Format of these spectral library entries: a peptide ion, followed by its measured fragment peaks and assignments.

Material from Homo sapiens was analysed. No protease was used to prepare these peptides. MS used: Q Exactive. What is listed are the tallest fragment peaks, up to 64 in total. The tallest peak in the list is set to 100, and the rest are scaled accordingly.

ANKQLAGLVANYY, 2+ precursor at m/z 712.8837
120.079;53 | 123.335;20 |
129.102;35 | 132.102;17 |
136.062;29 | 136.076;100 immonium Y |
152.057;58 | 166.086;22 |
171.113;9 | 173.128;16 |
182.082;19 y1 | 186.087;15 b2 |
187.147;9 | 197.129;10 |
213.123;18 | 216.099;10 |
216.124;9 | 221.131;9 |
227.103;18 | 229.155;9 |
232.085;10 | 239.115;24 |
243.135;33 | 249.160;29 |
250.119;21 | 251.150;25 |
277.155;17 | 278.114;15 |
298.203;14 | 312.049;11 |
316.177;21 | 334.188;25 |
345.146;35 y2 | 354.145;10 |
356.144;9 | 417.225;15 |
435.237;34 | 442.241;11 b4 |
489.209;26 | 493.336;41 |
512.709;12 | 517.209;19 |
542.299;21 | 550.262;13 |
564.263;12 | 600.244;19 |
603.844;13 | 606.296;46 |
626.359;25 b6 | 630.283;15 |
648.352;56 | 654.260;19 |
662.766;26 | 694.328;16 |
789.431;18 | 796.461;35 b8 |
826.399;19 | 844.422;25 |
895.540;15 b9 | 929.487;18 |
1000.540;24 | 1023.541;19 |
1068.514;28 | 1080.597;16 b11
Confidence in the match: secure